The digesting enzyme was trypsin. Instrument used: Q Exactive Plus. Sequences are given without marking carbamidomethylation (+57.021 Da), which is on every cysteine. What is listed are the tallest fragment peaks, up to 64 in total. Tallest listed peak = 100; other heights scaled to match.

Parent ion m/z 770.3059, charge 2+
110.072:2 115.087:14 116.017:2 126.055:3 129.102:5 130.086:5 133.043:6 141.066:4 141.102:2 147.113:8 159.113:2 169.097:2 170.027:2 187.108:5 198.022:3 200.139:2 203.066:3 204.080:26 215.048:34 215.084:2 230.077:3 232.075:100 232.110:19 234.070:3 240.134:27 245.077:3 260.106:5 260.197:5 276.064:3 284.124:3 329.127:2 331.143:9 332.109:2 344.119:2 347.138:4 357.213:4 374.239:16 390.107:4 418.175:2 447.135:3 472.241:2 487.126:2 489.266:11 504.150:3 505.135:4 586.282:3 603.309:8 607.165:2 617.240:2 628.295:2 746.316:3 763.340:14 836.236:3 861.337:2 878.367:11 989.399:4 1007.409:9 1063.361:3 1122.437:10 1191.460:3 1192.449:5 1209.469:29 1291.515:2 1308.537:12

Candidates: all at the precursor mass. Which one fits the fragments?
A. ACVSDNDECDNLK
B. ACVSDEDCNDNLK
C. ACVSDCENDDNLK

It's B: ACVSDEDCNDNLK. Compare the matched b and y ions: 11 for A, 14 for B and 11 for C.

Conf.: 99%
Matched peaks: y1 = 147.113, y2 = 260.197, y3 = 374.239, y4 = 489.266, y5 = 603.309, y6 = 763.340, y7 = 878.367, y8 = 1007.409, y9 = 1122.437, y10 = 1209.469, y11 = 1308.537, b2 = 232.075, b3 = 331.143, b4 = 418.175, y1-H2O = 129.102, y1-NH3 = 130.086, y3-NH3 = 357.213, y4-NH3 = 472.241, y5-NH3 = 586.282, y6-NH3 = 746.316, y7-NH3 = 861.337, y8-H2O = 989.399, y10-H2O = 1191.460, y10-NH3 = 1192.449, y11-NH3 = 1291.515, a2 = 204.080, int. VS-CO = 159.113, int. VS-H2O = 169.097, int. VS = 187.108, int. SD = 203.066, int. ND = 230.077, int. CV-CO = 232.110, int. DE = 245.077, int. CV = 260.106, int. DC = 276.064, int. CVS-H2O = 329.127, int. SDE = 332.109, int. NDN = 344.119, int. CVS = 347.138, int. DCN = 390.107, int. SDED = 447.135, int. CNDN = 504.150, int. DCND = 505.135, Imm-C(cam) = 133.043